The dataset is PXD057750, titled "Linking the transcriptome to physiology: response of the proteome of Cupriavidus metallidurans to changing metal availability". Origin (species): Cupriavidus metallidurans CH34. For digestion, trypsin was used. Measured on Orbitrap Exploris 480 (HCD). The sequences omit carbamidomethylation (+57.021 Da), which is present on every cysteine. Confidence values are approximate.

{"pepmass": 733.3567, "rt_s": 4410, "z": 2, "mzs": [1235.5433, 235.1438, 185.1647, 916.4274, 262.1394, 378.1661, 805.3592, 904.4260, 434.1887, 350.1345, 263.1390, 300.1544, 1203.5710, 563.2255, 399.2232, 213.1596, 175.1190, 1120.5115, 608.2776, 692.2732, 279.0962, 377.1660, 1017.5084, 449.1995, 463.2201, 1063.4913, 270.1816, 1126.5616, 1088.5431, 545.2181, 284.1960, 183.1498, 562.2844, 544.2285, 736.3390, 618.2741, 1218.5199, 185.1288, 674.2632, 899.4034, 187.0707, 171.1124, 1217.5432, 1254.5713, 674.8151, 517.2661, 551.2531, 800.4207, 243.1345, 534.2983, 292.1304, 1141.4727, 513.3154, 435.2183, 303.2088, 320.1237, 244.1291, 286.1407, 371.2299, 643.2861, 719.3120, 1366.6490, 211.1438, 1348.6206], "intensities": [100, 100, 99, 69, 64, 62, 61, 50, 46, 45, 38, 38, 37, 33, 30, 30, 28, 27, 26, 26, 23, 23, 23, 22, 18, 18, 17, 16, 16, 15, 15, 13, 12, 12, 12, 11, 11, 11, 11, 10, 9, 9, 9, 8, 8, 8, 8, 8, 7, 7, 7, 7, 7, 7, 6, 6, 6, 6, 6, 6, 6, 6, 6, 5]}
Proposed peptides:
  VYDALVLEEGN(deam)DK: 99%
Formula: C64H100N14O25
Precursor mass error: +0.3 ppm
Bonds covered: 11 of 12
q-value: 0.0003
Organism: Cupriavidus metallidurans
Stretches of unproven order: D12-K13
Peak annotations: a2 235.1438, LV-CO internal 185.1647, y2 262.1394, b3 378.1661, y7 805.3592, y8 904.4260, y4 434.1887, YDA internal 350.1345, b2 263.1390, DAL internal 300.1544, y11 1203.5710, y5 563.2255, DALV internal 399.2232, LV internal 213.1596, y6 692.2732, YD internal 279.0962, y3 377.1660, y9 1017.5084, b4 449.1995, YDAL internal 463.2201, y10 1088.5431, y5-H2O 545.2181, ALV internal 284.1960, b5 562.2844, AL internal 185.1288, y6-H2O 674.2632, DA internal 187.0707, y12-H2O++ 674.8151, LE internal 243.1345, y2-H2O 244.1291, y12 1366.6490, y12-H2O 1348.6206